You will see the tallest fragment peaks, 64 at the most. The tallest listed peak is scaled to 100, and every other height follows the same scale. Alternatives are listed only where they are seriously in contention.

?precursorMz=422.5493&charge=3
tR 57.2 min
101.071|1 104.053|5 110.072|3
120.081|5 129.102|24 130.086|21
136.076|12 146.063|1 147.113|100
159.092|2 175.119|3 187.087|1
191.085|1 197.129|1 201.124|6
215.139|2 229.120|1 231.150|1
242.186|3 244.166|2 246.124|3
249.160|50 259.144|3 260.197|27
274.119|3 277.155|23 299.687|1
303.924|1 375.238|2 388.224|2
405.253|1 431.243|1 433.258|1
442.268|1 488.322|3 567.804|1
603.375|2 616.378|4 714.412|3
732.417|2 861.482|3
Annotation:
  104.05 immonium M
  120.08 immonium F
  129.10 y(1)-H2O
  130.09 y(1)-NH3
  147.11 y(1)
  159.09 immonium W
  191.09 a(2)
  244.17 y(2)
  246.12 int SW-CO
  274.12 int SW
  431.24 y(8)++
  442.27 y(4)
  567.80 y(10)++
  714.41 y(7)
  861.48 y(8)
Putative peptide: MSWFGSKPTPK, probability 99%
Explained intensity: 53%
Precursor neutral mass: 1264.626 Da

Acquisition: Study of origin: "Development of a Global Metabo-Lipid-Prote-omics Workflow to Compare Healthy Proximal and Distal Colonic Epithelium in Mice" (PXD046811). The origin of the sample is Mus musculus. Enzymatic digestion was performed using trypsin. Precursors were fragmented using HCD; instrument: Q Exactive HF-X.